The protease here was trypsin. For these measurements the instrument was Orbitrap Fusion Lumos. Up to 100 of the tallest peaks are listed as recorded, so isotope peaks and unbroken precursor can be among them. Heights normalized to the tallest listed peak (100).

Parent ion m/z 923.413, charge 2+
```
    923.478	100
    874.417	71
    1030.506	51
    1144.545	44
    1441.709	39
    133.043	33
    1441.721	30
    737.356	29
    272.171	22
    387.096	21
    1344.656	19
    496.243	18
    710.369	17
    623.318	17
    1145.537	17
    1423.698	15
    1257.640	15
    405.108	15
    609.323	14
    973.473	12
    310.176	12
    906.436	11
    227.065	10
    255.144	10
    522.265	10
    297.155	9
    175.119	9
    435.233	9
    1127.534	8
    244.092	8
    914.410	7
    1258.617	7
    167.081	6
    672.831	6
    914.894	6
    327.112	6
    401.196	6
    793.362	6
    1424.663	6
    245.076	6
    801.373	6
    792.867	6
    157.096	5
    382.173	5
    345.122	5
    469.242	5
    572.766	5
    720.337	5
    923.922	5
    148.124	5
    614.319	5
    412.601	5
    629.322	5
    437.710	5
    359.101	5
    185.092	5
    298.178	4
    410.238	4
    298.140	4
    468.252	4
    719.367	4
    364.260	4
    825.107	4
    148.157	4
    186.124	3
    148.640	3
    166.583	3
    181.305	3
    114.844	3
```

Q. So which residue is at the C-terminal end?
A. Arginine (R).

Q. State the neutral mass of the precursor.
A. Neutral mass = 2 × (m/z − 1.00728) = 1844.811 Da.

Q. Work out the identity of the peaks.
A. y1 = 175.119 | y2 = 272.171 | y3 = 435.233 | y4 = 522.265 | y5 = 623.318 | y6 = 737.356 | y7 = 874.417 | y8 = 973.473 | y9 = 1030.506 | y10 = 1144.545 | y11 = 1257.640 | y11++ = 629.322 | y12 = 1344.656 | y12++ = 672.831 | y13 = 1441.721 | y14++ = 801.373 | b2 = 245.076 | b3 = 405.108 | y2-NH3 = 255.144 | y6-NH3 = 720.337 | y10-NH3 = 1127.534 | y13-H2O = 1423.698 | y14-NH3++ = 792.867 | b2-H2O = 227.065 | b3-H2O = 387.096 | prec-H2O++ = 914.410 | prec-NH3++ = 914.894 | GV internal = 157.096 | PS-H2O internal = 167.081 | PS internal = 185.092 | PSL internal = 298.178 | C[Carbamidomethyl]PS-H2O internal = 327.112 | C[Carbamidomethyl]PS internal = 345.122 | PSLNG internal = 469.242 | Imm-C(cam) = 133.043 | y14-NH3++ iso1 = 793.362

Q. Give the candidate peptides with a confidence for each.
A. EDC[Carbamidomethyl]PSLNGVHNTSYPR, 99%